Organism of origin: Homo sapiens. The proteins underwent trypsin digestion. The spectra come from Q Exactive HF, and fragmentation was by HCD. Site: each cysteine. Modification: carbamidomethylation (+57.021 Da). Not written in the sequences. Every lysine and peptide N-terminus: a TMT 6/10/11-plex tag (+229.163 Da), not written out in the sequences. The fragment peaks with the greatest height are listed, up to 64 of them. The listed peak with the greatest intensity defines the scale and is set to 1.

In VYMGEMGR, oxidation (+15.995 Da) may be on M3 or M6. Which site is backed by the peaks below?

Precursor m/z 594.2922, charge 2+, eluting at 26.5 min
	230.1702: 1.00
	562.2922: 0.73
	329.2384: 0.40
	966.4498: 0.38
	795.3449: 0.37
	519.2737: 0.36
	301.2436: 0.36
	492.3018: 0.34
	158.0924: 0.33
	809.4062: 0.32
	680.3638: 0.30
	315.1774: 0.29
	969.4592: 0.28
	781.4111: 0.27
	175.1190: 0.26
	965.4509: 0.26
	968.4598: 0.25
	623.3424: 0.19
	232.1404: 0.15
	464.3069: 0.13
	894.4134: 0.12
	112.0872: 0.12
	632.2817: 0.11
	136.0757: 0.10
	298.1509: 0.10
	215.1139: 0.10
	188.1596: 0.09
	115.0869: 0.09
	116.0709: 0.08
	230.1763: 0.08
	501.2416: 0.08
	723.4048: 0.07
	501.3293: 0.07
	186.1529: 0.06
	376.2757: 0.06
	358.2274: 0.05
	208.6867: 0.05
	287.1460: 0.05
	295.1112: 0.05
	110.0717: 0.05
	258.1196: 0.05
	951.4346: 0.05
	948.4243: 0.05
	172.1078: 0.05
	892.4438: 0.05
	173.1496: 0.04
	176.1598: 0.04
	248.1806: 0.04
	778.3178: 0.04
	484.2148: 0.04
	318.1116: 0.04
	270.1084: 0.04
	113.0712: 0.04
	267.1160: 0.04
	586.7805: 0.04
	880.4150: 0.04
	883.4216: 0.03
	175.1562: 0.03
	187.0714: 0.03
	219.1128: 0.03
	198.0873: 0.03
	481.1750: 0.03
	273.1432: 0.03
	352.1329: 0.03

M6 fits b3 at 623.3424, b4 at 680.3638 and b5 at 809.4062; the alternative, M3, fails to. The modification is assigned to M6: VYMGEM[Oxidation]GR.

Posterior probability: 0.99
Fragment ions: immonium R-NH3 112.0872, immonium Y 136.0757, y1-NH3 158.0924, y1 175.1190, y2-NH3 215.1139, intact tag 230.1702, y2 232.1404, a1 301.2436, y3-CH4SO 315.1774, MGE internal 318.1116, b1 329.2384, YMG internal 352.1329, a2 464.3069, YMGE internal 481.1750, b2 492.3018, y5-CH4SO 501.2416, p-CH4SO^2+ 562.2922, b3 623.3424, y6-CH4SO 632.2817, b4 680.3638, a5 781.4111, y7-CH4SO 795.3449, b5 809.4062, b6-CH4SO 892.4438